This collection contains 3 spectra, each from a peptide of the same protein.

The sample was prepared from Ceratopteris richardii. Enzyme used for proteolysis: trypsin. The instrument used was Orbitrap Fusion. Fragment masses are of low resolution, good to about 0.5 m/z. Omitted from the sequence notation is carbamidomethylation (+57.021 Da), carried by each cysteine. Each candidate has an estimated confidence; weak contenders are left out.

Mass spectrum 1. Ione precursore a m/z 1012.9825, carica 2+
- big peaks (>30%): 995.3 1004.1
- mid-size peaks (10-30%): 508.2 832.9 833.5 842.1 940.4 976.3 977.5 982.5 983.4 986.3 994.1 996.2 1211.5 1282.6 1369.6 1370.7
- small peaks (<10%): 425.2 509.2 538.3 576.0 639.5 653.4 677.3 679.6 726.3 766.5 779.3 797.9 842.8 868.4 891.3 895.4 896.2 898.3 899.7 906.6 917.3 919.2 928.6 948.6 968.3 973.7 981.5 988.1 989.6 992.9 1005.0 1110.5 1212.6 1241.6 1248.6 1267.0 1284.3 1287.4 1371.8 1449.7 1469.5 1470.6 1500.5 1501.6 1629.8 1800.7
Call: QPGLEMSATQSELDLSYR
Reliability: near certain, 99%
Identified fragments: [(425.2, "y3 +SYR"), (538.3, "y4 +L"), (653.4, "y5 +D"), (766.5, "y6 +L"), (895.4, "y7 +E"), (982.5, "y8 +S"), (1110.5, "y9 +Q"), (1211.5, "y10 +T"), (1282.6, "y11 +A"), (1369.6, "y12 +S"), (1500.5, "y13 +M"), (1629.8, "y14 +E"), (508.2, "b5-NH3"), (726.3, "b7-NH3"), (898.3, "b9-NH3"), (1241.6, "b12-H2O"), (940.4, "y17-H2O^2+ or y17-NH3^2+"), (1004.1, "parent-H2O^2+"), (509.2, "b5-NH3 isotope"), (1212.6, "y10 isotope"), (1370.7, "y12 isotope"), (1501.6, "y13 isotope")]

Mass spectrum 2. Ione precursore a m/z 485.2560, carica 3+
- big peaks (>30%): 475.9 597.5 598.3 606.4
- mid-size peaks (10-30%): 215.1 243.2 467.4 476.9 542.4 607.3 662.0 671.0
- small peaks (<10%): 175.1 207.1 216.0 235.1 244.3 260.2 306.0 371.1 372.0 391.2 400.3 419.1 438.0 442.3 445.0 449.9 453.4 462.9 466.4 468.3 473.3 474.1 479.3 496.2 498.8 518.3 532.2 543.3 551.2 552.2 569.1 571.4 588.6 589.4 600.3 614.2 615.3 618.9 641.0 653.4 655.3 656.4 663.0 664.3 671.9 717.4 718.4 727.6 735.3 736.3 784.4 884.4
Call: LEQSIVEHEELK
Reliability: near certain, 99%
Identified fragments: [(260.2, "y2 +LK"), (442.3, "y7^2+"), (542.4, "y9^2+ +SI"), (606.4, "y10^2+ +Q"), (671.0, "y11^2+ +E"), (243.2, "b2 +LE"), (371.1, "b3 +Q"), (400.3, "b7^2+"), (662.0, "y11-H2O^2+"), (653.4, "b6-NH3"), (215.1, "a2"), (597.5, "b10^2+ or y10-H2O^2+")]

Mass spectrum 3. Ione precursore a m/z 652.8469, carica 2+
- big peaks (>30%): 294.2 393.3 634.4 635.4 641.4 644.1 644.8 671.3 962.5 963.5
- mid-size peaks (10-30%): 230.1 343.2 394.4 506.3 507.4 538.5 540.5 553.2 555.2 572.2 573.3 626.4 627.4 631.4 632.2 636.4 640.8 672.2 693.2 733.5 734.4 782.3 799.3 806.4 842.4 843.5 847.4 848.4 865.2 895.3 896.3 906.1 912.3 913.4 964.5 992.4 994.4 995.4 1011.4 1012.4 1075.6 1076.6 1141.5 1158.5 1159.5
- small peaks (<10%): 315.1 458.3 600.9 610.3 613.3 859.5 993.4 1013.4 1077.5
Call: DNIDNVQIVFK
Reliability: near certain, 99%
Identified fragments: [(294.2, "y2 +FK"), (393.3, "y3 +V"), (506.3, "y4 +I"), (634.4, "y5 +Q"), (733.5, "y6 +V"), (847.4, "y7 +N"), (962.5, "y8 +D"), (1075.6, "y9 +I"), (538.5, "y9^2+"), (230.1, "b2 +DN"), (343.2, "b3 +I"), (458.3, "b4 +D"), (572.2, "b5 +N"), (671.3, "b6 +V"), (799.3, "b7 +Q"), (912.3, "b8 +I"), (1011.4, "b9 +V"), (1158.5, "b10 +F"), (555.2, "b5-NH3"), (782.3, "b7-NH3"), (895.3, "b8-NH3"), (994.4, "b9-NH3"), (1141.5, "b10-NH3"), (315.1, "a3"), (644.1, "parent-H2O^2+"), (394.4, "y3 isotope"), (507.4, "y4 isotope"), (672.2, "b6 isotope"), (913.4, "b8 isotope"), (1076.6, "y9 isotope"), (1159.5, "b10 isotope")]

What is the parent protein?
Glucose-6-phosphate 1-dehydrogenase (KP509_22G049900, A0A8T2S4Z9).

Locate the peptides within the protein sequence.
LEQSIVEHEELK (126-137), DNIDNVQIVFK (238-248), QPGLEMSATQSELDLSYR (408-425).

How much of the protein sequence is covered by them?
8% (41 of 518 residues).